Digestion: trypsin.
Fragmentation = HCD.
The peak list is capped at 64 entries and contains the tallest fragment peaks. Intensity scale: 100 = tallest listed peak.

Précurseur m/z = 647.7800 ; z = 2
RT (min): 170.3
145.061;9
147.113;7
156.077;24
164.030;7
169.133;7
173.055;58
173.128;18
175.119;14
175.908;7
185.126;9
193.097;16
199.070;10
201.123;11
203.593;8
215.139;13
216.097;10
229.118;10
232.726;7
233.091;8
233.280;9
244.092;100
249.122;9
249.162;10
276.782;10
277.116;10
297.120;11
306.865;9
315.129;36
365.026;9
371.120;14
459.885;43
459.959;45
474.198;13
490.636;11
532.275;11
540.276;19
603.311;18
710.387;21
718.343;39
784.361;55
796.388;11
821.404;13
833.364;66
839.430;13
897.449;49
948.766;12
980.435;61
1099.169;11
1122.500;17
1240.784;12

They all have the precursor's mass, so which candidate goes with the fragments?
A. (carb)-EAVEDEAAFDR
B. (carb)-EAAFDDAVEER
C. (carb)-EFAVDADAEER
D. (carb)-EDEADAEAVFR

The answer is B. Compare the matched b and y ions: 4 for A, 10 for B, 3 for C and 3 for D.

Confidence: 99%
Annotation: b2 (244.092), y7 (833.364), y8 (980.435), b1 (173.055), y6 (718.343), b3 (315.129), y5 (603.311), y10 (1122.500), y1 (175.119), y4 (532.275), internal-VE-CO (201.123), b3-H2O (297.120), a2 (216.097), internal-VE (229.118), a1 (145.061)